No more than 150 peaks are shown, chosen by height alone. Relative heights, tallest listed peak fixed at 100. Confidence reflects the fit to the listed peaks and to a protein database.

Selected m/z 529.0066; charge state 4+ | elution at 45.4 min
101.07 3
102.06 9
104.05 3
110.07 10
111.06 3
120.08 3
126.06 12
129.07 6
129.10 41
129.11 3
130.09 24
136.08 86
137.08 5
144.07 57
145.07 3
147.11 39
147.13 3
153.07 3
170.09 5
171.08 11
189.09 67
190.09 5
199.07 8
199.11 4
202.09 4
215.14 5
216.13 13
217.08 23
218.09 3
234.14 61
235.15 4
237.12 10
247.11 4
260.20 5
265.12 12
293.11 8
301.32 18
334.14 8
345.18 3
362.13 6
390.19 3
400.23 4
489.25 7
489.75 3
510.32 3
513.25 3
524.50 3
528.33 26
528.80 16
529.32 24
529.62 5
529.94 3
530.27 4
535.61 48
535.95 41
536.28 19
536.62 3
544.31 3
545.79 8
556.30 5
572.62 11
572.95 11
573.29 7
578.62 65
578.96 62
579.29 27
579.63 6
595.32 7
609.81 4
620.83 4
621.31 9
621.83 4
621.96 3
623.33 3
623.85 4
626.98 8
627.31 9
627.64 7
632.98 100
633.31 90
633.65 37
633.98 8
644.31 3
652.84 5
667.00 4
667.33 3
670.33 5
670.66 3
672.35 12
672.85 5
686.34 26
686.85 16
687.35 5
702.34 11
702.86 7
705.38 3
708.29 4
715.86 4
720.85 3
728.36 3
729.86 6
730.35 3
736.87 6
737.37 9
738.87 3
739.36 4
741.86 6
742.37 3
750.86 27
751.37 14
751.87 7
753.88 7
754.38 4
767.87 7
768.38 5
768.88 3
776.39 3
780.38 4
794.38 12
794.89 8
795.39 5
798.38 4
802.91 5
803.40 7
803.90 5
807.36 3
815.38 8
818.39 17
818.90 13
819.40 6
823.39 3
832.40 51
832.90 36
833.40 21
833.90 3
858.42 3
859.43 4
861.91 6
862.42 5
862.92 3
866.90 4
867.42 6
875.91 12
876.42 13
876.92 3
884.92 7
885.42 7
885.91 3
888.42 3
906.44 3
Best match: DTYEGSRDVLAARANMESK
Est. probability: 99%
Elemental formula: C86H141N27O33S
Calculated mass: 2111.9906 Da
Error: +3.2 ppm
Share of listed intensity explained: 55%
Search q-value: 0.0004
Source protein: Reticulon-4 (Rtn4, Q99P72)
Position in protein: 381-399
Identified fragments:
- imm. E, 102.06
- imm. M, 104.05
- y(1)-18, 129.10
- imm. R, 129.11
- y(1)-17, 130.09
- imm. Y, 136.08
- imm. Y 13C, 137.08
- y(1), 147.11
- a(2), 189.09
- a(2) 13C, 190.09
- b(2)-18, 199.07
- y(2)-18, 216.13
- b(2), 217.08
- b(2) 13C, 218.09
- y(2), 234.14
- y(2) 13C, 235.15
- int(TY-28), 237.12
- int(TY-18), 247.11
- int(TY), 265.12
- int(YE), 293.11
- y(3)-18, 345.18
- b(3)-18, 362.13
- y(9)(2+), 489.25
- y(9)(2+) 13C, 489.75
- precursor-18(4+), 524.50
- y(15)(3+), 535.61
- y(15)(3+) 13C, 535.95
- y(15)(3+) 13C2, 536.28
- y(15)(3+) 13C3, 536.62
- y(10)(2+), 545.79
- y(16)(3+), 578.62
- y(16)(3+) 13C, 578.96
- y(16)(3+) 13C2, 579.29
- y(16)(3+) 13C3, 579.63
- y(11)(2+), 595.32
- y(17)(3+), 632.98
- y(17)(3+) 13C, 633.31
- y(17)(3+) 13C2, 633.65
- y(17)(3+) 13C3, 633.98
- y(12)(2+), 652.84
- y(15)(2+), 802.91
- y(16)-18(2+), 858.42
- b(16)-18(2+), 866.90
- b(16)(2+), 875.91
- b(16)(2+) 13C, 876.42
- b(16)(2+) 13C2, 876.92
- y(8), 906.44

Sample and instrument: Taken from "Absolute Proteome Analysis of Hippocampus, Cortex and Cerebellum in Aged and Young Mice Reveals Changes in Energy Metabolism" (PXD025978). Species of origin: Mus musculus. The sample: strain: C57BL/10J; extract: SDS lysate, MED FASP LysC and trypsin digest. Protease used: trypsin. Spectra were acquired by HCD fragmentation; the instrument was Q Exactive HF.